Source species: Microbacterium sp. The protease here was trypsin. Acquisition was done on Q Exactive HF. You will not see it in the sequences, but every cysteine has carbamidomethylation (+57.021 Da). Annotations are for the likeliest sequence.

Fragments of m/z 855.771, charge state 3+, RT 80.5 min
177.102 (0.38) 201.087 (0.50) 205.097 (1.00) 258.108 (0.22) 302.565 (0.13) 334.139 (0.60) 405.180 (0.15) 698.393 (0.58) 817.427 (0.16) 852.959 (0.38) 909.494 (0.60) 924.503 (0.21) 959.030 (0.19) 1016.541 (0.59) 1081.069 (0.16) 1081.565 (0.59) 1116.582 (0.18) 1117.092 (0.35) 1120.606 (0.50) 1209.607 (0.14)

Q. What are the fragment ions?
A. y7 (698.393), y9 +PE (924.503), y11 +PV (1120.606), y15^2 (817.427), y16^2 +A (852.959), y17^2 +L (909.494), y18^2 +V (959.030), y19^2 +D (1016.541), y20^2 +E (1081.069), y21^2 +A (1116.582), y23^2 +GE (1209.607), b2 +FG (205.097), b3 +E (334.139), b4 +A (405.180), a2 (177.102), int EA (201.087), int GEA (258.108), y21^2 isotope (1117.092)

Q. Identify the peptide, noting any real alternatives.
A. FGEAEDVLAVEERPVPEPAAGQVR
Chance of being right: 0.99
Next best: nothing close

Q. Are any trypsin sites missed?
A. Missed cleavages: none.

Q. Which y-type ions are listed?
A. y7, y9, y11, y15, y16, y17, y18, y19, y20, y21 and y23.